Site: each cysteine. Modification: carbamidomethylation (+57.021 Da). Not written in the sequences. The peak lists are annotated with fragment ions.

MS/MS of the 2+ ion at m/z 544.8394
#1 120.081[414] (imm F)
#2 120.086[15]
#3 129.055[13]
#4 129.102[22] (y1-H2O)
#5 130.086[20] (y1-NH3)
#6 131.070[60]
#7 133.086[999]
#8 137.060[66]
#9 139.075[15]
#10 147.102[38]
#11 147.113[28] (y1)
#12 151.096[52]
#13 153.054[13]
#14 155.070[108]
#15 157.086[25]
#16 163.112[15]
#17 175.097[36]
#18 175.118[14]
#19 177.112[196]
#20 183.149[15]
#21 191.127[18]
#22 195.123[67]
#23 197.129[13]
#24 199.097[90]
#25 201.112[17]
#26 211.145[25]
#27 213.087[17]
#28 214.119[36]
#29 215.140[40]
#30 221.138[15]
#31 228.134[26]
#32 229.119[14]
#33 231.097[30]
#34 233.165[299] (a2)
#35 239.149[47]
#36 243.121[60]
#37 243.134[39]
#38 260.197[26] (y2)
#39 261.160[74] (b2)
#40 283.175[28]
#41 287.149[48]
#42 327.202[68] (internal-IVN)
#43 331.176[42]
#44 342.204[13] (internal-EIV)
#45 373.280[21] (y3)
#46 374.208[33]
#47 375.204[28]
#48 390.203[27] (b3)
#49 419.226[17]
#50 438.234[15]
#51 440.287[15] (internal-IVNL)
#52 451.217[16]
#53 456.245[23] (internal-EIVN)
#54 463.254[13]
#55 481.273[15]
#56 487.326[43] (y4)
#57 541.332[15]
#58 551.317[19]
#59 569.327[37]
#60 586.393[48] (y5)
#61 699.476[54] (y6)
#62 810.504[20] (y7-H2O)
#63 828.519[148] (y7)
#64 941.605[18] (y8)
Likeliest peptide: FLEIVNLLK 99%
PTMs: none
Theoretical neutral mass: 1087.6641 Da
Mass error: +0.1 ppm
Bond coverage: 8 of 8
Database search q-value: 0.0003
Protein: Insulin receptor (INSR, P06213)
Protein positions: 1283-1291
Taxon: Homo sapiens
Measured neutral mass: 1087.664 Da
Order not fixed by the main ion series: none

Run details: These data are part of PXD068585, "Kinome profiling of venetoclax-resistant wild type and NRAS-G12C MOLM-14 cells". Sampled organism(s): Homo sapiens. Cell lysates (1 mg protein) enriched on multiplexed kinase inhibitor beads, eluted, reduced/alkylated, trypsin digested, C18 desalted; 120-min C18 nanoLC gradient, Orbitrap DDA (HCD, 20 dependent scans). The sample: strain: MOLM-14; material: cells; genotype: NRAS G12C; extract: multiplexed kinase inhibitor bead enrichment. Proteins were cut into peptides with trypsin. Instrument: Q Exactive HF; fragmentation: HCD.